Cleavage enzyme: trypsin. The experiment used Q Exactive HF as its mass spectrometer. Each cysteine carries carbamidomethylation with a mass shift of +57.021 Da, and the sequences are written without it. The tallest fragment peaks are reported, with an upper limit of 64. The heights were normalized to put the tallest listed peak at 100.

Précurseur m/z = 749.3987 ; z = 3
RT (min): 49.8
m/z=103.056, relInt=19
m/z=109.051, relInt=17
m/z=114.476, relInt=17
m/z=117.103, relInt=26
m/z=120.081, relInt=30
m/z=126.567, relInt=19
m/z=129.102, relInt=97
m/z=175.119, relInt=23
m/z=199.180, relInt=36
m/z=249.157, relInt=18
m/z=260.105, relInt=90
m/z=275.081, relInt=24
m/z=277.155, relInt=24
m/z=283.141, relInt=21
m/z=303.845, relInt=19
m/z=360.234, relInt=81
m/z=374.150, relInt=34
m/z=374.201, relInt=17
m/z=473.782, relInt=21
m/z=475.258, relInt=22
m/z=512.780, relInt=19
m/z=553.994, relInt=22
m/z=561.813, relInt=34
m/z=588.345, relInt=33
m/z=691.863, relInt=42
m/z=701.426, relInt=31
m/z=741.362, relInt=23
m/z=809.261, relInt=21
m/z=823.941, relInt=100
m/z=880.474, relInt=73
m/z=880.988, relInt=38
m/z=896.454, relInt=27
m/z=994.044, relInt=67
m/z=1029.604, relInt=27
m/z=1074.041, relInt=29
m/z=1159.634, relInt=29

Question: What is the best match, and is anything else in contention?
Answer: VCNLIDSGTKEGASILLDGRK
Certainty: near certain

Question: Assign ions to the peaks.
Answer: y1-H2O 129.102, b2 260.105, int. CN 275.081, y3 360.234, b3 374.150, int. SGTK 374.201, y4 475.258, y5 588.345, y6 701.426, y16++ 823.941, y17++ 880.474, y19++ 994.044, y10 1029.604, y20++ 1074.041

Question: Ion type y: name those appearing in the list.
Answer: y3, y4, y5, y6, y10, y16, y17, y19 and y20.